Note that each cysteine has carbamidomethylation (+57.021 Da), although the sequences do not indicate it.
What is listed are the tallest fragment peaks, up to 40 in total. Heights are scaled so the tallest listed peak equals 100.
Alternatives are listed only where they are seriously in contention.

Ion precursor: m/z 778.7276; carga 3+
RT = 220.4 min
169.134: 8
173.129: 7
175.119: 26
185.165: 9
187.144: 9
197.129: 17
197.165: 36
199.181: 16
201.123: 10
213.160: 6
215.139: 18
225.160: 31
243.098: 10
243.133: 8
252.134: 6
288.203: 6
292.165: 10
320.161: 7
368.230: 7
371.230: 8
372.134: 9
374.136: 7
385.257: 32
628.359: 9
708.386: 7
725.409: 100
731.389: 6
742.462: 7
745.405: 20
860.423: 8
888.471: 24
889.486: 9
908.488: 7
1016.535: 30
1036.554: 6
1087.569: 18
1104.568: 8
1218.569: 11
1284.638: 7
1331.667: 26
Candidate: ITIGVYDPCN[Deamidated]LAQYPGWPLR
ID confidence: favoured
Other candidates: ITIGVYDPCNLAQYPGWPLR selected as M+1 (outside chance)
Protein's organism: Homo sapiens
Fragment ions, taking the likeliest candidate:
169.134: 8 [unknown]
173.129: 7 [unknown]
175.119: 26 [y1]
185.165: 9 [unknown]
187.144: 9 [a2]
197.129: 17 [b2-H2O]
197.165: 36 [unknown]
199.181: 16 [unknown]
201.123: 10 [unknown]
213.160: 6 [unknown]
215.139: 18 [b2]
225.160: 31 [unknown]
243.098: 10 [unknown]
243.133: 8 [unknown]
252.134: 6 [unknown]
288.203: 6 [y2]
292.165: 10 [unknown]
320.161: 7 [int(GVY)]
368.230: 7 [y3-NH3]
371.230: 8 [int(TIGV)]
372.134: 9 [unknown]
374.136: 7 [unknown]
385.257: 32 [y3]
628.359: 9 [y5]
708.386: 7 [y6-NH3]
725.409: 100 [y6]
731.389: 6 [unknown]
742.462: 7 [unknown]
745.405: 20 [unknown]
860.423: 8 [unknown]
888.471: 24 [y7]
889.486: 9 [unknown]
908.488: 7 [unknown]
1016.535: 30 [y8]
1036.554: 6 [unknown]
1087.569: 18 [y9]
1104.568: 8 [unknown]
1218.569: 11 [unknown]
1284.638: 7 [unknown]
1331.667: 26 [unknown]

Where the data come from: Organism of origin: Homo sapiens. Sample details: material: colon mucosa biopsy; clinical group: rheumatoid arthritis, gastrointestinal healthy; method: label-free LC-MS/MS, Q Exactive Plus, positive DDA. enzyme=trypsin. Peptides were fragmented with HCD.